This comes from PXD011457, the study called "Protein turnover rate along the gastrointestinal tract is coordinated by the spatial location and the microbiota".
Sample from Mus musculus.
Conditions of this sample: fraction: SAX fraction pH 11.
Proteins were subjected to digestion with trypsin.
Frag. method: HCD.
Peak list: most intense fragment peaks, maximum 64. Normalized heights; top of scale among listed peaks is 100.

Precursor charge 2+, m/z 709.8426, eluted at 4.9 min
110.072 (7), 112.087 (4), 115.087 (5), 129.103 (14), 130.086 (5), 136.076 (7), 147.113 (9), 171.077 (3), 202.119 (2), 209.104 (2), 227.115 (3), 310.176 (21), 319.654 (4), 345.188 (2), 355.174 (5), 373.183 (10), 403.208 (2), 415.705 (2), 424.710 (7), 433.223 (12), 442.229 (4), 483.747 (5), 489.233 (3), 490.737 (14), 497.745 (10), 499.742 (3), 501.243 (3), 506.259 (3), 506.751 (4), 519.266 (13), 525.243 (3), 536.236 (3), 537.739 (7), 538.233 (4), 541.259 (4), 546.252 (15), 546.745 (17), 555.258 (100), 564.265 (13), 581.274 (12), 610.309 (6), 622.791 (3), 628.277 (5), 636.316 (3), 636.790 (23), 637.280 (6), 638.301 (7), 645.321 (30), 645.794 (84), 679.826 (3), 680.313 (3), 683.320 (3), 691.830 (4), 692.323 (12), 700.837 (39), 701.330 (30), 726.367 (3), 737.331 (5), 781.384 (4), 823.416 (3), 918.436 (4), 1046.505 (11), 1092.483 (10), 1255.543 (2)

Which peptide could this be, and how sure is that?
ESRGAHAREDYK (0.99)

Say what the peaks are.
110.072 (imm. H); 112.087 (imm. R-NH3); 129.103 (y1-H2O); 130.086 (y1-NH3); 136.076 (imm. Y); 147.113 (y1); 209.104 (internal AH); 310.176 (y2); 319.654 (b6++); 345.188 (a3); 355.174 (b7++); 373.183 (b3); 424.710 (b8-NH3++); 433.223 (b8++); 489.233 (b9-NH3++); 497.745 (b9++); 501.243 (b5); 536.236 (y4-H2O); 546.252 (b10-H2O++); 546.745 (b10-NH3++); 555.258 (b10++); 610.309 (a6); 628.277 (b11-NH3++); 636.316 (y11-H2O++); 636.790 (b11++); 638.301 (b6); 645.321 (y11++); 700.837 (parent-H2O++); 701.330 (parent-NH3++); 781.384 (y6); 918.436 (y7); 1046.505 (y9); 1092.483 (b10-NH3); 1255.543 (b11-NH3)

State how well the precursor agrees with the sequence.
The theoretical value, m/z 709.8422, yields a relative error of +0.6 ppm.

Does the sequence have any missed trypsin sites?
2 missed, following R3 and R8.